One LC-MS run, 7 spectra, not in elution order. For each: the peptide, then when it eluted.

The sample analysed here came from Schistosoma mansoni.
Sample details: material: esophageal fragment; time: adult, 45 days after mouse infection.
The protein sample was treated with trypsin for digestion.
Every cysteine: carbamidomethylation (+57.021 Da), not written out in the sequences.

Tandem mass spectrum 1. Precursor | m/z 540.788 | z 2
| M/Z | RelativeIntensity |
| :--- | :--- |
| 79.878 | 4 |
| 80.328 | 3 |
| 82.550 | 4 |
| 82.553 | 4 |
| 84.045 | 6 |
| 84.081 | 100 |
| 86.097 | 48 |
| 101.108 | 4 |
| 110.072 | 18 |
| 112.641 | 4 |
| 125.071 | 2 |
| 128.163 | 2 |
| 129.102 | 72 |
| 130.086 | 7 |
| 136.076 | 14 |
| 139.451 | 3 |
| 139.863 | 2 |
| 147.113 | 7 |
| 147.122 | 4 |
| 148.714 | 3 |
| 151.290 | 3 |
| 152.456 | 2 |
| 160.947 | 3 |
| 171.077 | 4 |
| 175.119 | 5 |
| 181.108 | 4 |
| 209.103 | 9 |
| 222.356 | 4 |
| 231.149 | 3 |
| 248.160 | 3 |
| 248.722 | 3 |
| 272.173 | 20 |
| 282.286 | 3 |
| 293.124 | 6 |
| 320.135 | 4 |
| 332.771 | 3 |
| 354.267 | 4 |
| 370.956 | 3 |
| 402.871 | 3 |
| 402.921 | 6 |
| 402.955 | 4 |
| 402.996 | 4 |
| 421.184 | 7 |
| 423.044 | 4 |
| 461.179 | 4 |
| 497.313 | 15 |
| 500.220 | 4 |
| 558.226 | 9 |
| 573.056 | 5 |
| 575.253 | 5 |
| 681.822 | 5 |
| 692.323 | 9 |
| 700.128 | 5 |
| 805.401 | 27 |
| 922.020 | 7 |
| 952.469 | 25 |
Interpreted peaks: 84.081 is Imm-K-NH3; 86.097 is Imm-L/I; 101.108 is a1; 129.102 is y1-H2O; 130.086 is y1-NH3; 147.113 is y1; 248.160 is y2; 692.323 is y6; 805.401 is y7; 952.469 is y8
Peptide candidates:
1. KFLDNTNTK - 99%
Eluted at 22.5 min

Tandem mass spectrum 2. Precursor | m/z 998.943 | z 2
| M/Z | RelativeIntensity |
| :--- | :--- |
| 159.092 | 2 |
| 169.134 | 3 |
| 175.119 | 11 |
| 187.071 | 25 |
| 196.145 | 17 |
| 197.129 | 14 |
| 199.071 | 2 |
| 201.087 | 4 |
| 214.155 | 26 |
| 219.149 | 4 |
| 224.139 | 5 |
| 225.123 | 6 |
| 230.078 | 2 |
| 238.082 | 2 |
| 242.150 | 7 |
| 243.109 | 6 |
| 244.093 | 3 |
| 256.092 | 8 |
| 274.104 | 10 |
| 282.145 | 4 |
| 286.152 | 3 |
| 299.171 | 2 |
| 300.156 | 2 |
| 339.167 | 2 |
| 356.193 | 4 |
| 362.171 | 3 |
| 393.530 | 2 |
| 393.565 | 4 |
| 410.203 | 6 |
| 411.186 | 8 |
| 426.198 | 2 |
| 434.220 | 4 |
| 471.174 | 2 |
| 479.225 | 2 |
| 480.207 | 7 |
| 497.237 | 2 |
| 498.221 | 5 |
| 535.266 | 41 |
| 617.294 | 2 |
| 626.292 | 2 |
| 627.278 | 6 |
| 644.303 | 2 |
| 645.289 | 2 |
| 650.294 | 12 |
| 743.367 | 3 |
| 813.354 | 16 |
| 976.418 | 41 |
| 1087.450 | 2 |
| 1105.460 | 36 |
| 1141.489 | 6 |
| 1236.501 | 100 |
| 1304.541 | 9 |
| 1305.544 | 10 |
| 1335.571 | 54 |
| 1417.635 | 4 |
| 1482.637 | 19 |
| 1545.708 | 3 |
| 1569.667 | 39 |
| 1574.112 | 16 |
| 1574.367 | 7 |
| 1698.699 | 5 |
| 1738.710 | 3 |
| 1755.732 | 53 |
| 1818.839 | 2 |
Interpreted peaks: 175.119 is y1; 187.071 is internal-GE; 214.155 is a2; 224.139 is b2-H2O; 225.123 is b2-NH3; 242.150 is b2; 256.092 is internal-GES-H2O; 274.104 is internal-GES; 282.145 is b3-NH3; 286.152 is y2-NH3; 299.171 is b3; 300.156 is internal-IGE; 410.203 is b4-H2O; 411.186 is b4-NH3; 434.220 is y3; 497.237 is b5-H2O; 498.221 is b5-NH3; 535.266 is y4; 644.303 is b6-H2O; 645.289 is b6-NH3; 650.294 is y5; 743.367 is b7-H2O; 813.354 is y6; 976.418 is y7; 1087.450 is y8-H2O; 1105.460 is y8; 1236.501 is y9; 1335.571 is y10; 1482.637 is y11; 1569.667 is y12; 1698.699 is y13; 1738.710 is y14-NH3; 1755.732 is y14
Peptide candidates:
1. QIGESFVMEYYDTMQR - 99%
Eluted at 68.2 min

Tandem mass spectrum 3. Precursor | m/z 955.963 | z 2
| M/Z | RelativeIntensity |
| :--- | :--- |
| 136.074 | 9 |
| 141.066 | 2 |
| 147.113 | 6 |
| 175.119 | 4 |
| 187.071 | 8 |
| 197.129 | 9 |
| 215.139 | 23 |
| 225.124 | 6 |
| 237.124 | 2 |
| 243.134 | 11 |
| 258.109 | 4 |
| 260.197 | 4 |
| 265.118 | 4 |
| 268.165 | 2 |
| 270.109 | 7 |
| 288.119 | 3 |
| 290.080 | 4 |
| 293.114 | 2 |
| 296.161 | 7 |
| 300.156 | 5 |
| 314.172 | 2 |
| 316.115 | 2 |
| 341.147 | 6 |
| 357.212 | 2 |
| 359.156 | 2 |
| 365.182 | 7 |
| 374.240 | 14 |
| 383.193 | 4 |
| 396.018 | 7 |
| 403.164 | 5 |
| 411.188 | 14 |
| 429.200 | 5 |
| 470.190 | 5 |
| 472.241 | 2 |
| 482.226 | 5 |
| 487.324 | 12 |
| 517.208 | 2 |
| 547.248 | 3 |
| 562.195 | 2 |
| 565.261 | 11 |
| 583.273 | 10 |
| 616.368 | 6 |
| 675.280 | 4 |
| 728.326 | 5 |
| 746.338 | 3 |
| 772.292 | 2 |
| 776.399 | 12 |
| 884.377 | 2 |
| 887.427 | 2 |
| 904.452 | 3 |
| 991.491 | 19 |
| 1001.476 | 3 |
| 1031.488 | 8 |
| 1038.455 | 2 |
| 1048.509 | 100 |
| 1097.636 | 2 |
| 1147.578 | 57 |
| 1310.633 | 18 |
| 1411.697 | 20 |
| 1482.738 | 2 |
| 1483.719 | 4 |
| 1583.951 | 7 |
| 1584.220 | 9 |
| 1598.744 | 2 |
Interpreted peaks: 136.074 is Imm-Y; 147.113 is y1; 187.071 is internal-AD; 215.139 is a2; 225.124 is b2-H2O; 237.124 is internal-TY-CO; 243.134 is b2; 258.109 is internal-ADA; 260.197 is y2; 265.118 is internal-TY; 270.109 is internal-DAT-H2O; 288.119 is internal-DAT; 290.080 is internal-CE; 296.161 is b3-H2O; 300.156 is internal-LAD; 314.172 is b3; 357.212 is y3-NH3; 359.156 is internal-ADAT; 374.240 is y3; 403.164 is internal-CEL; 411.188 is b4-H2O; 429.200 is b4; 482.226 is b5-H2O; 487.324 is y4; 517.208 is internal-CELN; 583.273 is b6-H2O; 616.368 is y5; 746.338 is b7-H2O; 776.399 is y6; 887.427 is y7-NH3; 904.452 is y7; 991.491 is y8; 1031.488 is y9-NH3; 1048.509 is y9; 1147.578 is y10; 1310.633 is y11; 1411.697 is y12; 1482.738 is y13
Peptide candidates:
1. ELADATYVGSQCELNLK - 99%
Eluted at 51.1 min

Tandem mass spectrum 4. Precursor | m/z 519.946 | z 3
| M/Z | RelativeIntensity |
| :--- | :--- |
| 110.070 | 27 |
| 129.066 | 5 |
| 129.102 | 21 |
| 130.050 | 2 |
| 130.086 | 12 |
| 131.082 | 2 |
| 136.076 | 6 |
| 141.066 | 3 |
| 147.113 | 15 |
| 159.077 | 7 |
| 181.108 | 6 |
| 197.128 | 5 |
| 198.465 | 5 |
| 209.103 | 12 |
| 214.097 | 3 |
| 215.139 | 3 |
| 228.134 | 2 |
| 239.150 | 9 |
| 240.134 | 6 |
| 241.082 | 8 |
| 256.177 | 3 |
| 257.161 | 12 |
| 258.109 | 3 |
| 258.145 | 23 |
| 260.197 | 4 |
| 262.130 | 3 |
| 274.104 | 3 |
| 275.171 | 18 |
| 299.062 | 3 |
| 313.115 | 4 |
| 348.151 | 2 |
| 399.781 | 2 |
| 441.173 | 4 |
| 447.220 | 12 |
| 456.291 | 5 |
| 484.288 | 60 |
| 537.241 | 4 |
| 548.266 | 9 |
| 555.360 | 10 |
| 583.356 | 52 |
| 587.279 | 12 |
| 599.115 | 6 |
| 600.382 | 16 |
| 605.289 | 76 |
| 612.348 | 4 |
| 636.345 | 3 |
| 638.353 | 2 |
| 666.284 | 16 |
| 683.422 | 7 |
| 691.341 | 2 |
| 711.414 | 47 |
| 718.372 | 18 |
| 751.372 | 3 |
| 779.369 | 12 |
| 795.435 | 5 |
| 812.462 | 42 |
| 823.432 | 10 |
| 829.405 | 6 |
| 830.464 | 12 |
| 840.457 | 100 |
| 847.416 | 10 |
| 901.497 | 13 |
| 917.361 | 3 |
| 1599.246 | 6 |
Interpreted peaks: 129.102 is y1-H2O; 130.086 is y1-NH3; 131.082 is internal-GT-CO; 141.066 is internal-GT-H2O; 147.113 is y1; 159.077 is internal-GT; 228.134 is internal-VQ; 239.150 is b2-NH3; 256.177 is b2; 257.161 is y2-H2O; 258.109 is internal-QE; 258.145 is y2-NH3; 274.104 is internal-TGD; 275.171 is y2; 447.220 is y4; 456.291 is a4; 484.288 is b4; 548.266 is y5; 555.360 is a5; 583.356 is b5; 587.279 is y6-H2O; 605.289 is y6; 683.422 is a6; 711.414 is b6; 718.372 is y7; 812.462 is a7; 823.432 is b7-NH3; 829.405 is y8-H2O; 840.457 is b7; 847.416 is y8
Peptide candidates:
1. VRVEVQEIGTGDQK - 99%
Eluted at 31.9 min

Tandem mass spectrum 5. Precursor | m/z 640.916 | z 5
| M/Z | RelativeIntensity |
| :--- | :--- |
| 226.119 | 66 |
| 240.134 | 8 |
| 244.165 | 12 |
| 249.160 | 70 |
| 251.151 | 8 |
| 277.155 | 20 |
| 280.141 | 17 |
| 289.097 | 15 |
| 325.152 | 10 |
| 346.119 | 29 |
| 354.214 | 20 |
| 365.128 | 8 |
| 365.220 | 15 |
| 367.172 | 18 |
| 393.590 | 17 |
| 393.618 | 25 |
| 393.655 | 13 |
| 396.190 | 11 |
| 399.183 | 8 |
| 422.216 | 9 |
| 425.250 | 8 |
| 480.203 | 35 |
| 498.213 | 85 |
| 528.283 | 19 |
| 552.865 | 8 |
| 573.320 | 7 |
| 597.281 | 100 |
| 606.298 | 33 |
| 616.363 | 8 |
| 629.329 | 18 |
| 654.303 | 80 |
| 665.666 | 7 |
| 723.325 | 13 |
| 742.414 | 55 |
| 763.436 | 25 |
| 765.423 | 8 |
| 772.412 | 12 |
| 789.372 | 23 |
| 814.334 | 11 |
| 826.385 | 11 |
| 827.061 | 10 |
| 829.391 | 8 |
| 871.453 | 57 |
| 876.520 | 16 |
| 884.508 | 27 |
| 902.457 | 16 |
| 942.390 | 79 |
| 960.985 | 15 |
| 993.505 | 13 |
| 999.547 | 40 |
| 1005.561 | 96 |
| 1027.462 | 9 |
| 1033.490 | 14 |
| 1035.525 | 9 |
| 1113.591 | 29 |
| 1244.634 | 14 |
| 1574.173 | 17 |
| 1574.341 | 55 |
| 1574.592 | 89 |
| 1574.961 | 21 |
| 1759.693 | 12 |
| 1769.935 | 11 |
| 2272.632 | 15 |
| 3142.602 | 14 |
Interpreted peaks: 226.119 is internal-PQ; 280.141 is b3; 289.097 is internal-CQ; 346.119 is internal-GCQ; 354.214 is internal-PQK; 365.128 is internal-CGF; 365.220 is y3; 367.172 is b4; 425.250 is internal-PQKA; 480.203 is b5-H2O; 498.213 is b5; 528.283 is y4; 597.281 is b6; 629.329 is y5; 654.303 is b7; 742.414 is y6; 814.334 is b8; 871.453 is y7; 942.390 is b9; 960.985 is y16^2; 999.547 is y8; 1113.591 is y9; 1244.634 is y10
Peptide candidates:
1. AHASMVGCQLPQKACGFLMNKELTYFAK - 99%
Eluted at 61.3 min

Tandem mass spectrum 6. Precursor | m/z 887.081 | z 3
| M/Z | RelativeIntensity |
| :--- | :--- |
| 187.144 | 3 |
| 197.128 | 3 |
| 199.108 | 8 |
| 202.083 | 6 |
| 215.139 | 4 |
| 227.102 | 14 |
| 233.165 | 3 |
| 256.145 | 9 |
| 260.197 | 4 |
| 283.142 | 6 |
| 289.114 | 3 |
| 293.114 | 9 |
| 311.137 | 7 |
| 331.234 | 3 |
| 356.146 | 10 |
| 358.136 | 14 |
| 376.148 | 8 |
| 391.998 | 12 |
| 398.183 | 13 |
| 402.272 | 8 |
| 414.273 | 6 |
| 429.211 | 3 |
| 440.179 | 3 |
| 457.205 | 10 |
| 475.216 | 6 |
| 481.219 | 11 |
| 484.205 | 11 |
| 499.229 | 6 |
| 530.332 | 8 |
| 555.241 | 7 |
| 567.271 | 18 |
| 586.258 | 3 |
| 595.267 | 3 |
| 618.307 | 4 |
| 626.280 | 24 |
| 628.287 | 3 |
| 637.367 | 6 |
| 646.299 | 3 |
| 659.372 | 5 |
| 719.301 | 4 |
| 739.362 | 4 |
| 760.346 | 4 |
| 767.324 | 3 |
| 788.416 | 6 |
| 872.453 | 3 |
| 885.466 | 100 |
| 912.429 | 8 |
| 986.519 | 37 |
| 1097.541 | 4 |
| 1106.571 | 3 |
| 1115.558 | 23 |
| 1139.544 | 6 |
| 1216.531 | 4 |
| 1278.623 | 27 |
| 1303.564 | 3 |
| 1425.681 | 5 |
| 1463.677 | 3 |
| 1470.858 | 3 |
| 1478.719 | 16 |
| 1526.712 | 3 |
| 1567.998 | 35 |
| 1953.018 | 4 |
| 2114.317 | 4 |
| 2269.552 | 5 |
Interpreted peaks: 199.108 is internal-TP; 202.083 is internal-SN; 227.102 is internal-PE; 260.197 is y2; 283.142 is internal-FY-CO; 289.114 is b3; 293.114 is internal-YE; 311.137 is internal-FY; 331.234 is y3; 356.146 is internal-PEE; 358.136 is b4-H2O; 376.148 is b4; 398.183 is internal-NPW; 402.272 is y4; 457.205 is b5-H2O; 475.216 is b5; 484.205 is internal-PEEQ; 499.229 is internal-PWNT; 530.332 is y5; 555.241 is internal-PEEQA; 626.280 is internal-PEEQAA; 646.299 is internal-PWNTF; 659.372 is y6; 719.301 is b7-NH3; 788.416 is y7; 885.466 is y8; 986.519 is y9; 1097.541 is y10-H2O; 1115.558 is y10; 1216.531 is b11-H2O; 1278.623 is y11; 1425.681 is y12
Peptide candidates:
1. SSNSVFNPWNTFYETPEEQAAIK - 99%
Eluted at 69.5 min

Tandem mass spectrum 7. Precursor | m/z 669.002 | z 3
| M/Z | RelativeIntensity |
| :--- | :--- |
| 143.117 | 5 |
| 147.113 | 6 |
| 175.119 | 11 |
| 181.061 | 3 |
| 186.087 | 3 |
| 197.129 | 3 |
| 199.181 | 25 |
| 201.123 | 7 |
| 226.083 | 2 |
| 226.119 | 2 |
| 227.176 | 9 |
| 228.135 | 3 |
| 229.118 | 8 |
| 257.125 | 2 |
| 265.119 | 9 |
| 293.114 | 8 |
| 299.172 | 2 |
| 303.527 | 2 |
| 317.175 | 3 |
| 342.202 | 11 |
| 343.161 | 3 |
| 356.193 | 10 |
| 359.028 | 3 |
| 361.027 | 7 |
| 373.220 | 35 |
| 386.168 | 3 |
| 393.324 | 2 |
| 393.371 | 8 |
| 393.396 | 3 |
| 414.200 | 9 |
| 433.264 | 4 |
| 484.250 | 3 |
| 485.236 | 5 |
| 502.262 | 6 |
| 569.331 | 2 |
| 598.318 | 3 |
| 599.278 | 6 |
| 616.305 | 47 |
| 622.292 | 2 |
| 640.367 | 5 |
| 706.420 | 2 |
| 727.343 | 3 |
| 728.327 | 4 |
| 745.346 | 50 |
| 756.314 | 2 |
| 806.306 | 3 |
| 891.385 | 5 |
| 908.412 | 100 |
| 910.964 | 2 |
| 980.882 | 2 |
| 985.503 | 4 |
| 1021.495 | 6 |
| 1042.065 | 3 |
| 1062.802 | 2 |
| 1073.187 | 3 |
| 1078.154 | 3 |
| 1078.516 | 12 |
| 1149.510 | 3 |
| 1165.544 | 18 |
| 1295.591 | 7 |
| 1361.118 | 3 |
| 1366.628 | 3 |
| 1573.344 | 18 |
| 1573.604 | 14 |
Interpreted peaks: 175.119 is y1; 186.087 is internal-NA; 199.181 is a2; 201.123 is internal-ID-CO; 227.176 is b2; 228.135 is internal-IN; 229.118 is internal-ID; 257.125 is internal-NAA; 265.119 is internal-YE-CO; 293.114 is internal-YE; 299.172 is internal-INA; 342.202 is b3; 343.161 is internal-DIN; 356.193 is y3-NH3; 373.220 is y3; 386.168 is internal-NAAE; 414.200 is internal-DINA; 484.250 is y4-H2O; 485.236 is y4-NH3; 502.262 is y4; 569.331 is b5; 599.278 is y5-NH3; 616.305 is y5; 640.367 is b6; 727.343 is y6-H2O; 728.327 is y6-NH3; 745.346 is y6; 891.385 is y7-NH3; 908.412 is y7; 1021.495 is y8; 1078.516 is y9; 1165.544 is y10
Peptide candidates:
1. LIDINAAESGIYENEPTR - 99%
Eluted at 55.3 min